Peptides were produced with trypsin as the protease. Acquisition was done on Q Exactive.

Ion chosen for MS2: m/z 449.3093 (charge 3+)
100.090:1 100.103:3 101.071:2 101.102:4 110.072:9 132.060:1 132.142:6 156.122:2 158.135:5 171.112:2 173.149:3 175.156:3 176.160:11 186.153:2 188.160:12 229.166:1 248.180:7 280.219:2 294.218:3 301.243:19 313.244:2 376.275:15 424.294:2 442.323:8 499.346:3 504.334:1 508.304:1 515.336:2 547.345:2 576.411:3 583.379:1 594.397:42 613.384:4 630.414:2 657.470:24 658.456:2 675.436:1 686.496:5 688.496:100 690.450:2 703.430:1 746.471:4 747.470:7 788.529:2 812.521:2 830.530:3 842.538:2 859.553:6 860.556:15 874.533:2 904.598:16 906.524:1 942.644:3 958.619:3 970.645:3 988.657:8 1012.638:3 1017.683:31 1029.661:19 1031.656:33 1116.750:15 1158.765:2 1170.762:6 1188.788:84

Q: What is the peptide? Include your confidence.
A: (tmt)-VIGK(tmt)GGK(tmt)
Chance of being right: 85%
Lower-ranked matches: something unlisted 15%

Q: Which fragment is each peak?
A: 1017.683 -> y6 | 301.243 -> a1 | 904.598 -> y5 | 376.275 -> y1 | 442.323 -> b2 | 499.346 -> b3 | 942.644 -> a6 | 970.645 -> b6 | 424.294 -> y4++

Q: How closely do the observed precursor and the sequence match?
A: Theory gives m/z 449.3093; the error is then -0.1 ppm.

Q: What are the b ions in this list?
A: b2, b3 and b6.

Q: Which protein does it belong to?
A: Heterogeneous nuclear ribonucleoprotein K (HNRNPK, P61978), residues 57 to 63 (other genes whose proteins hold it: 4).

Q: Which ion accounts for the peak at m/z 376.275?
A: m/z 376.275: y1, the last residue (K), charge 1+.